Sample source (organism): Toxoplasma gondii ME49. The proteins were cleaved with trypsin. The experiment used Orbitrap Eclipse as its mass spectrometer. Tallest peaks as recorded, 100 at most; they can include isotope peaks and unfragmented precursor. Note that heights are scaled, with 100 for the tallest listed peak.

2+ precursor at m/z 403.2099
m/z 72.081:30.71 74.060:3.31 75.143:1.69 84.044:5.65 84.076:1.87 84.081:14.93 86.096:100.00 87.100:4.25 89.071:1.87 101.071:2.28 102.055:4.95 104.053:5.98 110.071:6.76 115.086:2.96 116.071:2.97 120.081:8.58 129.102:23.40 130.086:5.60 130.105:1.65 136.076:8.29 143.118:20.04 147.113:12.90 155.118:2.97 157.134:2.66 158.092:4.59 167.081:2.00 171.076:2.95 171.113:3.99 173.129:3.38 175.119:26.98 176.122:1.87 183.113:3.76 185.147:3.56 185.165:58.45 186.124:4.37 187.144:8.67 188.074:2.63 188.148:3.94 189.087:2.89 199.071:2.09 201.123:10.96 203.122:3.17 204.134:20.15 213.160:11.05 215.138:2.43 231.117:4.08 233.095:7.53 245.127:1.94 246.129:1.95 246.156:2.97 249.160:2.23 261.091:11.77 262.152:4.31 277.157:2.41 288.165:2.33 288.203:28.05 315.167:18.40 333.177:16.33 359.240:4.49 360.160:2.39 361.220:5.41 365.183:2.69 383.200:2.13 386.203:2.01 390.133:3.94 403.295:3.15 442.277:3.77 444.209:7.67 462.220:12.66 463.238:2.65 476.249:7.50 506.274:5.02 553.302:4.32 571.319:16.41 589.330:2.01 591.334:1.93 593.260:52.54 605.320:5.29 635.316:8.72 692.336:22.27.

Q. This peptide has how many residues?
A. A total of 7 residues.

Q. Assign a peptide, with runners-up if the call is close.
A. LVMEEGK (confidence 0.99)

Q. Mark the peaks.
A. Imm-V 72.081 | Imm-E-H2O 84.044 | Imm-K-NH3 84.081 | Imm-L/I 86.096 | Imm-L/I 13C 87.100 | Imm-E 102.055 | Imm-M 104.053 | y1-H2O+ 129.102 | y1-NH3+ 130.086 | y1-H2O+ 13C 130.105 | y1+ 147.113 | a2+ 185.165 | y2-H2O+ 186.124 | int(VM-CO) 203.122 | y2+ 204.134 | b2+ 213.160 | int(VM) 231.117 | int(ME-CO) 233.095 | int(ME) 261.091 | y3-H2O+ 315.167 | y3+ 333.177 | int(VME) 360.160 | int(MEE) 390.133 | y4-H2O+ 444.209 | y4+ 462.220 | y5+ 593.260

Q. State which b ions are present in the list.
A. b2.

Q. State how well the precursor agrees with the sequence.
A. With a calculated m/z of 403.2098, the error comes to +0.1 ppm.

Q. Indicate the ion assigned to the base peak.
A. For m/z 86.096, the assignment is Imm-L/I: the immonium ion of leucine or isoleucine.